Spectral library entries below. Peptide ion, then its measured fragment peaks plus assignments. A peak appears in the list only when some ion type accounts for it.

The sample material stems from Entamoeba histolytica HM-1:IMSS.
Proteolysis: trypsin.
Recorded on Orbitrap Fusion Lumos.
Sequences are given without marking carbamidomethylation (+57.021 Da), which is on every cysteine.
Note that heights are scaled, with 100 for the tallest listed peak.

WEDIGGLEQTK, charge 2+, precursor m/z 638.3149
147.113	18	y1
159.092	100	immonium W
228.134	6	int IGG
230.150	6	y2-H2O
243.134	5	int LE
248.161	12	y2
258.108	4	int EQ
288.134	23	a2
316.129	24	b2
343.160	3	int DIGG
357.177	7	int GGLE
358.208	9	y3-H2O
359.192	13	y3-NH3
371.193	4	int LEQ
376.219	14	y3
431.156	29	b3
487.251	6	y4-H2O
488.236	3	y4-NH3
505.262	16	y4
601.320	5	y5-NH3
618.346	8	y5
629.800	4	p-NH3²⁺
675.366	21	y6
715.366	4	y7-NH3
732.388	96	y7
845.472	32	y8
942.488	6	y9-H2O
943.479	5	y9-NH3
960.498	71	y9
1071.531	15	y10-H2O
1089.541	34	y10
Probability correct: 99%

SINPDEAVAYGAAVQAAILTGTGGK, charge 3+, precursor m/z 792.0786
171.113	13	int AV
173.128	100	a2
200.104	15	int QA
201.123	49	b2
213.087	12	int PD
228.135	24	int IN
261.156	26	y3
271.141	17	int QAA
292.130	13	int AYG
299.172	20	int AVQ
315.167	31	b3
342.130	21	int PDE
362.204	13	y4
363.167	10	int AYGA
413.167	25	int PDEA
419.225	53	y5
456.173	8	int NPDE
512.237	19	int PDEAV
520.273	78	y6
583.274	13	int PDEAVA
633.356	78	y7
709.312	11	b7-H2O
727.330	12	b7
746.439	60	y8
808.381	9	b8-H2O
809.373	9	b8-NH3
817.476	75	y9
826.393	14	b8
879.423	14	b9-H2O
888.515	83	y10
897.435	15	b9
998.562	15	y11-H2O
999.550	28	y11-NH3
1016.574	65	y11
1115.644	22	y12
1117.526	11	b11
1186.680	18	y13
1188.552	12	b12
1259.589	13	b13
1314.744	17	y15
Probability correct: 99%